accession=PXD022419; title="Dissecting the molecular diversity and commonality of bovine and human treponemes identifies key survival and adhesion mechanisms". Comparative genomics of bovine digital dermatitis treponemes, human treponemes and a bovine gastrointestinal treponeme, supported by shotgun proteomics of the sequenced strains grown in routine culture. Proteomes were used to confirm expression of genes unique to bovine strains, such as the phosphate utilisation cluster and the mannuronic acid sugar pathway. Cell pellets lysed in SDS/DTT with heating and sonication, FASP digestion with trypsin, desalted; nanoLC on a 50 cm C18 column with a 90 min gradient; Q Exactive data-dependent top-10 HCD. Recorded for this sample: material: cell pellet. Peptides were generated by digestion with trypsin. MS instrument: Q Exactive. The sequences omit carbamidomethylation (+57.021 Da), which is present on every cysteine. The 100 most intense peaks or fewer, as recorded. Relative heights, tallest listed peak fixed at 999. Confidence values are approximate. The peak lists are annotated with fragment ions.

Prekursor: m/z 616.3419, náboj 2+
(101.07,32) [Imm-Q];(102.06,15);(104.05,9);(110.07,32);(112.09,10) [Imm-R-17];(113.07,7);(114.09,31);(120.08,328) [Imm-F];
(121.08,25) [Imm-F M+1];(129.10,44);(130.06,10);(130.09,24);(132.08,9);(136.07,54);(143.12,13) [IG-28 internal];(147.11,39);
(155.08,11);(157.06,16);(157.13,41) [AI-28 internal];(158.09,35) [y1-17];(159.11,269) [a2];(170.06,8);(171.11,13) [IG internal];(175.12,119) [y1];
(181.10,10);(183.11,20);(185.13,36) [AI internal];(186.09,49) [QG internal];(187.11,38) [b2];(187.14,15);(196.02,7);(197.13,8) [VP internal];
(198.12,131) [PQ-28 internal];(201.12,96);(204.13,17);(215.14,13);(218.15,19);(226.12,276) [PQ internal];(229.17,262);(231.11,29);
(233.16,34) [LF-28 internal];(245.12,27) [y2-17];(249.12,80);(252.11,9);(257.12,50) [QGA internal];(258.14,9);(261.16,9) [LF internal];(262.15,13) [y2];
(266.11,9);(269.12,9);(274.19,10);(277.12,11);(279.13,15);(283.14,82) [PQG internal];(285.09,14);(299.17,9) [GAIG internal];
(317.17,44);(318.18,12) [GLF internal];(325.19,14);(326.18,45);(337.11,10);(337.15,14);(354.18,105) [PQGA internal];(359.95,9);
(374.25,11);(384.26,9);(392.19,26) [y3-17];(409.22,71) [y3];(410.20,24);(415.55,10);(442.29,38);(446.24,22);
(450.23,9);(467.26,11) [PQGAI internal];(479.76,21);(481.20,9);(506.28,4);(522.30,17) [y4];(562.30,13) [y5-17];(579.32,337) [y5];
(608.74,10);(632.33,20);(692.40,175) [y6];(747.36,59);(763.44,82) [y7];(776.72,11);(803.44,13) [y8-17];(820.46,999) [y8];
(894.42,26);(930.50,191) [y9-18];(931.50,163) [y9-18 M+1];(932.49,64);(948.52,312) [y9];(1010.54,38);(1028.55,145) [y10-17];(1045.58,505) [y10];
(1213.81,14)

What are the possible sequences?
SVPQGAIGLFSR, probability 0.99

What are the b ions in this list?
b2.

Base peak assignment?
m/z 820.46 corresponds to y8, i.e. the last 8 residues (GAIGLFSR), charge 1+.

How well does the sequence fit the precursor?
The m/z calculates to 616.3433, so the error is -2.3 ppm.

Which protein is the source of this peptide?
Carbamoyltransferase YgeW (HMPREF9195_00459, A0AA87TH88, Treponema medium), residues 207 to 218.